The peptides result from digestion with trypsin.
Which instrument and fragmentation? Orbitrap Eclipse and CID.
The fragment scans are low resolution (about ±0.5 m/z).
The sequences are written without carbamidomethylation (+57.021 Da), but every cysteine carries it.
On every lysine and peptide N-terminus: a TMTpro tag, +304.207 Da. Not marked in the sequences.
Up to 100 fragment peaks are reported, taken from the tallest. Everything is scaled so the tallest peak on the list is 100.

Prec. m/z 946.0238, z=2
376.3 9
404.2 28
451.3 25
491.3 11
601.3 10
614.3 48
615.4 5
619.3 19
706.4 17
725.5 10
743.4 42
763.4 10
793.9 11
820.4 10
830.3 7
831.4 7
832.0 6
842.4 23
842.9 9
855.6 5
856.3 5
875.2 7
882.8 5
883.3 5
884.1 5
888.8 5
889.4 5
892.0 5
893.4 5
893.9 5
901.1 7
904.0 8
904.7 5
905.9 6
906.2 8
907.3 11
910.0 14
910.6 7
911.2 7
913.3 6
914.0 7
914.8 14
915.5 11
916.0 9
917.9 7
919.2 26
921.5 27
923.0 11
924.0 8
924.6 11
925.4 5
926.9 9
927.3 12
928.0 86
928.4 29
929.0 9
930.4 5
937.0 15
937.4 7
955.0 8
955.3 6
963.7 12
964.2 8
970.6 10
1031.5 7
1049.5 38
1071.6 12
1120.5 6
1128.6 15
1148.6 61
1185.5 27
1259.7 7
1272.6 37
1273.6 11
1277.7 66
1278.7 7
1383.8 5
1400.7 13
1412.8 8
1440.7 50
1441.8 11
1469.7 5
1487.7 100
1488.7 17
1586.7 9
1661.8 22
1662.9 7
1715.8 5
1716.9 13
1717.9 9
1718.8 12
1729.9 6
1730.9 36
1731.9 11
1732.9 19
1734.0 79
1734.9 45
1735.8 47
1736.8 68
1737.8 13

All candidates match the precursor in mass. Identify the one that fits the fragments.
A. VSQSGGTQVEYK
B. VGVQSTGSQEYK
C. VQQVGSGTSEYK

A
Ion types: b and y; matched: 22 for A, 8 for B and 10 for C.

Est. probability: 0.99
Peak assignments: y1 (451.3), y2 (614.3), y3 (743.4), y4 (842.4), y5 (970.6), y6 (1071.6), y7 (1128.6), y8 (1185.5), y9 (1272.6), y10 (1400.7), y11 (1487.7), b1 (404.2), b2 (491.3), b3 (619.3), b4 (706.4), b5 (763.4), b6 (820.4), b7 (921.5), b8 (1049.5), b9 (1148.6), b10 (1277.7), b11 (1440.7), y3-H2O (725.5), y11-H2O (1469.7), b3-H2O (601.3), b8-H2O (1031.5), b10-H2O (1259.7), a1 (376.3), a7 (893.4), a9 (1120.5), a11 (1412.8), parent-H2O++ (937.0), y2 13C (615.4), y9 13C (1273.6), b10 13C (1278.7), b11 13C (1441.8), y11 13C (1488.7)